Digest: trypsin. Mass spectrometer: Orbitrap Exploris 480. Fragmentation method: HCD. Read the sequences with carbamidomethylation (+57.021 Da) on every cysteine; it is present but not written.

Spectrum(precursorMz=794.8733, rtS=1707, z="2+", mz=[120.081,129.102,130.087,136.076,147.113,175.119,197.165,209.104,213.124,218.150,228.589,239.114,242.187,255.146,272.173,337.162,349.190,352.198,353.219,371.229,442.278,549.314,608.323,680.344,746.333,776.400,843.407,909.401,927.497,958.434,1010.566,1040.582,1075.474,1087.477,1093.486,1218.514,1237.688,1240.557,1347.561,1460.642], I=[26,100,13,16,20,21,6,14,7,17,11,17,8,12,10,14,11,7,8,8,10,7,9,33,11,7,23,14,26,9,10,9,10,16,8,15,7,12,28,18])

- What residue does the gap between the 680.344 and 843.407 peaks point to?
  Between the peaks lies a gap of 163.063, matching tyrosine (Y), for which the residue mass is 163.063.

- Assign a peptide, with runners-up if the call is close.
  {"KLEMEDYPSFMAK": "99%"}

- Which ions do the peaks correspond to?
  imm. F = 120.081 | y1-H2O = 129.102 | y1-NH3 = 130.087 | imm. Y = 136.076 | y1 = 147.113 | y2 = 218.150 | b2 = 242.187 | y3 = 349.190 | b3-H2O = 353.219 | b3 = 371.229 | y6 = 680.344 | b6 = 746.333 | y7 = 843.407 | b7 = 909.401 | y8 = 958.434 | b9-H2O = 1075.474 | y9 = 1087.477 | b9 = 1093.486 | y10 = 1218.514 | b10 = 1240.557 | y11 = 1347.561 | y12 = 1460.642

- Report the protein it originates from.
  Protein AATF (AATF, Q9NY61), residues 342 to 354.

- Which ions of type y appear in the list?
  y1, y2, y3, y6, y7, y8, y9, y10, y11 and y12.